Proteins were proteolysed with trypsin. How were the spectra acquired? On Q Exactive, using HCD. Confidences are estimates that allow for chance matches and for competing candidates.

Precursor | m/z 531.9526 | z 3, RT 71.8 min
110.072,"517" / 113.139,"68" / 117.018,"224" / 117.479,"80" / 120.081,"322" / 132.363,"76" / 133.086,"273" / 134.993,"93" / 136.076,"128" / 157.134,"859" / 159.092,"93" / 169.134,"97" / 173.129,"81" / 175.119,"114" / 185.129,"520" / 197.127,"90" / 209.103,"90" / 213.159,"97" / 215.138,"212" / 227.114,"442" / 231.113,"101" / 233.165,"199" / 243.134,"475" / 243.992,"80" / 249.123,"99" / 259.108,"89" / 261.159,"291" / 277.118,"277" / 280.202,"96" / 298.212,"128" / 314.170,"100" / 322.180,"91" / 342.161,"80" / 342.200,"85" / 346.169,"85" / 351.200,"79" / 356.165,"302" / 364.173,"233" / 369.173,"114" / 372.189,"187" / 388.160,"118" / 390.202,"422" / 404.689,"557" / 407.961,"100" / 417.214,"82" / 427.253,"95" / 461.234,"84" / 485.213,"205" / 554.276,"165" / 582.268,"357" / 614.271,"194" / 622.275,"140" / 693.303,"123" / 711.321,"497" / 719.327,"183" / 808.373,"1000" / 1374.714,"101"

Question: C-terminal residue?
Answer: It is alanine (A).

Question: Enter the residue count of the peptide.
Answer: It contains 14 residues.

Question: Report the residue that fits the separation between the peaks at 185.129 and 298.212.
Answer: The two peaks differ by 113.083; this matches leucine or isoleucine (L/I), residue mass 113.084.

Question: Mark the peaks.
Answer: 808.373 (y7) | 157.134 (a2) | 404.689 (y7 2+) | 185.129 (b2) | 110.072 (imm. H) | 711.321 (y6) | 243.134 (int. LE) | 227.114 (y2) | 390.202 (int. LEF) | 582.268 (int. PPSYH) | 120.081 (imm. F) | 356.165 (y6 2+) | 261.159 (int. FL) | 277.118 (int. EF) | 364.173 (y3) | 215.138 (int. LE-CO) | 485.213 (int. PSYH) | 233.165 (int. FL-CO) | 614.271 (y5) | 372.189 (int. LEF-H2O) | 719.327 (int. PPSYHH) | 622.275 (int. PSYHH) | 136.076 (imm. Y) | 298.212 (b3) | 388.160 (int. SYH) | 249.123 (int. EF-CO) | 169.134 (int. VP-CO) | 213.159 (int. LV) | 280.202 (b3-H2O) | 427.253 (b4) | 197.127 (int. VP) | 209.103 (y2-H2O) | 259.108 (int. EF-H2O)

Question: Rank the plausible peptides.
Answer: ALLEFLVPPSYHHA [almost certain, 99%]

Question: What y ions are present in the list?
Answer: y2, y3, y5, y6 and y7.

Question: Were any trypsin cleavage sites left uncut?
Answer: The peptide contains none.

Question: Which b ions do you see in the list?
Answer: b2, b3 and b4.

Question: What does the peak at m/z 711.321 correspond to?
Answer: Ion: y6. m/z: 711.321. Corresponds to the last 6 residues (PSYHHA), charge 1+.